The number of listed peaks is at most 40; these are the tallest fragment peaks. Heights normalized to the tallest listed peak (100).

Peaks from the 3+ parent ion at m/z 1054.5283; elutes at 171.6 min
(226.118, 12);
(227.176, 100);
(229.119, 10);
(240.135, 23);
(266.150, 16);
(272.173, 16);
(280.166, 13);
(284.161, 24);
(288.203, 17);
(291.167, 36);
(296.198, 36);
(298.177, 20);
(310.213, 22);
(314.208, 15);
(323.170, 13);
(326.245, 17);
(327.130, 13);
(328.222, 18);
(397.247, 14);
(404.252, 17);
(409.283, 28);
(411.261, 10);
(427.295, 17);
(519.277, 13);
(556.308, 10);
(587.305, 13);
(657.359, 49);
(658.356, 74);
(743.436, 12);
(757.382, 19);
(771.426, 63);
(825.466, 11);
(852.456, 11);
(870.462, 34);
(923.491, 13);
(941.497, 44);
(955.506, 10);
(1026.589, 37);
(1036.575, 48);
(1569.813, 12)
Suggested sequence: LLVTLPAAM[+15.9949]SSPVPNPLTADAC[+57.0215]NAALDLSGK, carrying a calcium ion in place of two protons (+37.947 Da) at an undetermined site
P(correct): 0.40
Close rivals: another sequence or form, probability 0.60
Peak annotations: y3 at 291.167 | y4 at 404.252 | y5 at 519.277 | b2 at 227.176 | b3 at 326.245 | b4 at 427.295 | y9-H2O at 870.462 | b4-H2O at 409.283 | PAA internal at 240.135 | SPV-H2O internal at 266.150 | SPV internal at 284.161 | LVT-H2O internal at 296.198 | LVT internal at 314.208 | VTLP internal at 411.261

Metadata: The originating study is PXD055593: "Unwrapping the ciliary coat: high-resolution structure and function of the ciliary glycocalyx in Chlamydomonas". Sample species: Chlamydomonas reinhardtii. The study characterises the ciliary glycocalyx of Chlamydomonas reinhardtii, whose main component is the mucin-like glycoprotein FMG1B, using cryo-EM, cryo-ET and proteomics, and compares wild type with fmg1b and fmg1a-fmg1b mutants. The runs deposited here are in-source CID LC-MS/MS analyses of isolated cilia from the wild-type strain, used to identify N-glycosites of FMG1B. Conditions of this sample: strain: M32; genotype: wild type; material: isolated cilia. Protein digestion was performed with trypsin. Acquisition: HCD on Q Exactive HF.